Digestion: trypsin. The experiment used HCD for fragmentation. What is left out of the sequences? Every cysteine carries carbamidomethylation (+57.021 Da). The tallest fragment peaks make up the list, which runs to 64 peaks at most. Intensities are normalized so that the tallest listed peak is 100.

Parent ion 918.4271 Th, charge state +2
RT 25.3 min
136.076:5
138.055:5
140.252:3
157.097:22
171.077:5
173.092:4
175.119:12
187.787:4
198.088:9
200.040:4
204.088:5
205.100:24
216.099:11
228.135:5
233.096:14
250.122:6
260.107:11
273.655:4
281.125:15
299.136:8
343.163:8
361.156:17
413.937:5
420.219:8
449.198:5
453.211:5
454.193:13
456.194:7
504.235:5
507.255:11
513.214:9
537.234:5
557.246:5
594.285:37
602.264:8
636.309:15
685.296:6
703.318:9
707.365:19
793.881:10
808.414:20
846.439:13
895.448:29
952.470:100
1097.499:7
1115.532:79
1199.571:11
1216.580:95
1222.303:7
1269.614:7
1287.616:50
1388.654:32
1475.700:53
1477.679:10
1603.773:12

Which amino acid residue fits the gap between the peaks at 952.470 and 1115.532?
The observed gap, 163.062, agrees with the residue mass of tyrosine (Y), 163.063.

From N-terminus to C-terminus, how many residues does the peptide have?
A total of 18 residues.

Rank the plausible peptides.
TMQSTATYGSTISSGTSR
P(correct): 0.99
Other possibilities: none in contention

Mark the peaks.
952.470 -> y10 | 1216.580 -> y12 | 1115.532 -> y11 | 1475.700 -> y15 | 1287.616 -> y13 | 594.285 -> y6 | 1388.654 -> y14 | 895.448 -> y9 | 205.100 -> a2 | 808.414 -> y8 | 707.365 -> y7 | 361.156 -> b3 | 233.096 -> b2 | 175.119 -> y1 | 1603.773 -> y16 | 507.255 -> y5 | 216.099 -> int QS | 260.107 -> int MQ | 198.088 -> int QS-18 | 602.264 -> b6-18 | 420.219 -> y4 | 1269.614 -> y13-18 | 136.076 -> imm. Y | 173.092 -> int TA